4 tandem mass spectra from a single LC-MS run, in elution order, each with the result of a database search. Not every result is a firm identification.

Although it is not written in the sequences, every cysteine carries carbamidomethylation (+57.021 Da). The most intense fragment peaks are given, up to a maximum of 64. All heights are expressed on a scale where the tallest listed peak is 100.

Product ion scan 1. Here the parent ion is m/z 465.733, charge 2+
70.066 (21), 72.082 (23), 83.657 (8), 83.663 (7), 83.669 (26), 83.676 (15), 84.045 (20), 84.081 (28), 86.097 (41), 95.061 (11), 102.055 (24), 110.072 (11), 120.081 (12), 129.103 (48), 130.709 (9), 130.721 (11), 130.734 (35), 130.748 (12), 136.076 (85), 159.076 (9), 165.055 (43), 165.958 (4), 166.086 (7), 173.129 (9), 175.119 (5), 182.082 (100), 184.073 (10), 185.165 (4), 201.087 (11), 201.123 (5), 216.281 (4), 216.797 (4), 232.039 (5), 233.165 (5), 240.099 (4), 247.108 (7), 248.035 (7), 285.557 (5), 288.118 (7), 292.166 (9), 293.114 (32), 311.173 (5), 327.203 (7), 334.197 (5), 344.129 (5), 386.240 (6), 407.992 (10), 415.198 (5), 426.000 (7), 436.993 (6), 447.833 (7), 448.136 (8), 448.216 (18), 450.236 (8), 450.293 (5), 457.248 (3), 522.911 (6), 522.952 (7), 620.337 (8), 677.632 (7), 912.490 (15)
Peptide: unidentified

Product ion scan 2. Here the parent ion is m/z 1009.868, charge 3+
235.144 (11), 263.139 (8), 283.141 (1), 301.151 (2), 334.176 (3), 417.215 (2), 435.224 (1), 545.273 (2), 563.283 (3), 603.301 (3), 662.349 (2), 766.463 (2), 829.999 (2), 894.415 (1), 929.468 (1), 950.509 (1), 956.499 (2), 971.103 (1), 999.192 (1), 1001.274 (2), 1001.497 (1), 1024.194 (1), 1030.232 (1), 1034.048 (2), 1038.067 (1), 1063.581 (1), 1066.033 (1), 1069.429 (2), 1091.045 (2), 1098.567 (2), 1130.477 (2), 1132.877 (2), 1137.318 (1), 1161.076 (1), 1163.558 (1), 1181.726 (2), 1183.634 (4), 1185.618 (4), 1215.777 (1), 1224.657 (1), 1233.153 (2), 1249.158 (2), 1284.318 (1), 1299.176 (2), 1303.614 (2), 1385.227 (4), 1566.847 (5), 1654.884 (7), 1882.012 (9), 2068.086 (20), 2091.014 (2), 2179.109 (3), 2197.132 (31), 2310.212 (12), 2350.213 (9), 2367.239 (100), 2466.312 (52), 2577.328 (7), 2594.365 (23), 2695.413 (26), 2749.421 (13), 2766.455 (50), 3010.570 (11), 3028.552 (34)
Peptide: not identified

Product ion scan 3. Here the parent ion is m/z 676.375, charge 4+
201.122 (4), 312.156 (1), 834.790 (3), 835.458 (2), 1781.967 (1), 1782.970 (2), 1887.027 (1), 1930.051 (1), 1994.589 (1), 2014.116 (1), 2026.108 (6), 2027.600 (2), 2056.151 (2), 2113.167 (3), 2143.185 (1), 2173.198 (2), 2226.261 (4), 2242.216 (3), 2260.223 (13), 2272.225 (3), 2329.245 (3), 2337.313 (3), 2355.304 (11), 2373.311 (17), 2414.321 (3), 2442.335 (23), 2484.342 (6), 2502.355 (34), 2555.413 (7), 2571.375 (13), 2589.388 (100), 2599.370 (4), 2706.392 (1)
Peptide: ISELSLLEERFRVAIKDKQEGIE, good, 90%
Mods: none
Chemical formula: C119H200N32O39
What each peak is:
201.122 → b2
312.156 → b3-H2O
834.790 → y21^3
2173.198 → y18
2242.216 → y19-H2O
2260.223 → y19
2355.304 → y20-H2O
2373.311 → y20
2442.335 → b21
2484.342 → y21-H2O
2502.355 → y21
2555.413 → b22
2571.375 → y22-H2O
2589.388 → y22

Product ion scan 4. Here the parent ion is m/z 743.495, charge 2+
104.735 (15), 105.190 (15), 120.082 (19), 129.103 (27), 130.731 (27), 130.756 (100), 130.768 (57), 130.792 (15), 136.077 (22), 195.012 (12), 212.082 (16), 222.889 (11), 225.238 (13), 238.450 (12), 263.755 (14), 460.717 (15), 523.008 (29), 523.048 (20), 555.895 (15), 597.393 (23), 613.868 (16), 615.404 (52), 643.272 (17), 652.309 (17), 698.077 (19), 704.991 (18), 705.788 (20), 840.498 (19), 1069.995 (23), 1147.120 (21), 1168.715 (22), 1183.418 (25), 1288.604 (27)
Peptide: no confident match

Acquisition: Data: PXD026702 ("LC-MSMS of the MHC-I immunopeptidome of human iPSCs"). The origin of the sample is Homo sapiens. No protease step here; the peptides were measured undigested. The peptides were measured on Q Exactive HF.